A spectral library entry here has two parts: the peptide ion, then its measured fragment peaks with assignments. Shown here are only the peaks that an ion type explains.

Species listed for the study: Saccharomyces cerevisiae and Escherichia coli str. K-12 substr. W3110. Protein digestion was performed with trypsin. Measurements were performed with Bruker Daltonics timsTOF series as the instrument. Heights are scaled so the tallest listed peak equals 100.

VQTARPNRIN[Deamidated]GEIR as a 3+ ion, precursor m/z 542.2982
> 1624.879, 100 parent
> 690.869, 14 y12-17^2
> 1151.626, 12 b10
> 1337.690, 11 b12
> 474.265, 10 y4
> 1508.794, 9 y13-17
> 1309.690, 8 a12
> 288.201, 7 y2
> 1279.685, 6 y11-17
> 1069.571, 5 y9
> 1052.547, 4 y9-17
> 702.374, 4 y6
> 725.889, 3 b13^2
> 640.344, 3 y11-17^2
> 509.276, 3 y13^3
> 589.293, 2 y5
> 699.381, 2 y12^2
> 858.483, 2 y7
> 604.827, 2 b11^2
> 432.907, 2 y11^3
> 302.100, 2 int(N[Deamidated]GE)
> 462.254, 1 b8^2
> 312.157, 1 b3-17
Estimated confidence: confident

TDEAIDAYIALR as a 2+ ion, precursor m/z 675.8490
> 821.452, 100 y7
> 934.533, 60 y8
> 706.422, 39 y6
> 1005.568, 29 y9
> 346.125, 24 b3
> 635.390, 23 y5
> 417.162, 18 b4
> 1134.617, 13 y10
> 472.325, 10 y4
> 359.241, 7 y3
> 328.112, 7 b3-18
> 1116.589, 6 y10-18
> 618.361, 3 y5-17
> 217.083, 3 b2
> 288.201, 3 y2
> 463.220, 3 int(IDAY)
> 189.085, 2 a2
> 245.078, 2 int(DE)
> 318.133, 1 a3
> 455.297, 1 y4-17
Estimated confidence: confident

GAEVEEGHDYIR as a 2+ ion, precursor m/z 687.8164
> 1018.455, 100 y8
> 889.413, 62 y7
> 760.371, 57 y6
> 1117.530, 56 y9
> 703.349, 26 y5
> 566.292, 22 y4
> 451.263, 18 y3
> 623.786, 17 y10^2
> 614.781, 9 y10-18^2
> 659.298, 7 y11^2
> 1000.452, 6 y8-18
> 924.363, 6 b9
> 258.104, 6 b3
> 871.407, 6 y7-18
> 486.218, 4 b5
> 500.723, 3 y8-18^2
> 458.224, 3 a5
Estimated confidence: confident

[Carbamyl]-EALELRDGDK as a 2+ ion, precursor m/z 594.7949
> 832.413, 100 y7
> 703.372, 97 y6
> 945.497, 82 y8
> 572.281, 52 y5-18
> 870.426, 48 b7
> 1016.543, 42 y9
> 998.521, 33 y9-18
> 244.091, 31 b2
> 508.776, 30 y9^2
> 244.131, 25 y2-18
> 590.291, 23 y5
> 814.403, 20 y7-18
> 1042.475, 14 b9
Estimated confidence: probable